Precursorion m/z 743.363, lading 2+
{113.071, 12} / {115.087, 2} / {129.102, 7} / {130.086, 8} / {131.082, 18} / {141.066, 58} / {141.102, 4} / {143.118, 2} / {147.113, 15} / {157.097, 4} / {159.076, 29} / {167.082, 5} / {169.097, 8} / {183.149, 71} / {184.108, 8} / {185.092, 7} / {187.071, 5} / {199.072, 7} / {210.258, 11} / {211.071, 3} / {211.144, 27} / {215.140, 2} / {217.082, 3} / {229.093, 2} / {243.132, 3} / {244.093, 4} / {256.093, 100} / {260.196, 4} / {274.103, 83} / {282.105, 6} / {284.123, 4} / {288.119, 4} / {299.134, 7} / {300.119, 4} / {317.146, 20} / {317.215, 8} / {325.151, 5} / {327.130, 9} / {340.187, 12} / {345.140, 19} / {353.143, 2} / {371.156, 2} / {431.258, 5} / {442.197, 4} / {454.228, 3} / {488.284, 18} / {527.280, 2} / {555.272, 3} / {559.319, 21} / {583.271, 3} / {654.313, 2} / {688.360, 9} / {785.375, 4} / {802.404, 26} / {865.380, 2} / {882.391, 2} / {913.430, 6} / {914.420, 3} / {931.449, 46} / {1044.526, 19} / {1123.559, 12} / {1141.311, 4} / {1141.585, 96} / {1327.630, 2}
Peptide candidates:
#1 GTDAPIENEAGNGLK (prob. 99%)
PTMs: none
Formula: C61H100N18O25
Theoretical neutral mass: 1484.7107 Da
Taxon: Cupriavidus necator
Stretches of unproven order: G1-T2
Interpreted peaks: b3-H2O+ at 256.093 | y11+ at 1141.585 | b3+ at 274.103 | int PI-CO at 183.149 | b2-H2O+ at 141.066 | y9+ at 931.449 | b2+ at 159.076 | int PI at 211.144 | y8+ at 802.404 | y6+ at 559.319 | a4+ at 317.146 | y10+ at 1044.526 | b4+ at 345.140 | a2+ at 131.082 | y5+ at 488.284 | y1+ at 147.113 | y11-H2O+ at 1123.559 | int PIE at 340.187 | y7+ at 688.360 | b4-H2O+ at 327.130 | y3+ at 317.215 | int AP at 169.097 | y1-NH3+ at 130.086 | y1-H2O+ at 129.102 | int TD-H2O at 199.072 | y9-H2O+ at 913.430 | y4+ at 431.258 | int DA at 187.071 | int DAP at 284.123 | int EN at 244.093 | int AP-CO at 141.102 | int TDA at 288.119 | b5+ at 442.197 | y8-NH3+ at 785.375 | y2+ at 260.196 | int PIEN at 454.228 | int TD at 217.082 | y9-NH3+ at 914.420 | int PIENE at 583.271 | b6+ at 555.272 | int IE at 243.132 | int IE-CO at 215.140 | int GNG at 229.093 | a6+ at 527.280 | y13+ at 1327.630 | int PIENEA at 654.313

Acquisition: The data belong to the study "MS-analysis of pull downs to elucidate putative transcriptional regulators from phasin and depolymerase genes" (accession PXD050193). The sample comes from Cupriavidus necator H16. Digestion protease: trypsin. Spectra were acquired on Q Exactive HF. Fragments with a clear isotope pattern were recalculated as singly charged ions.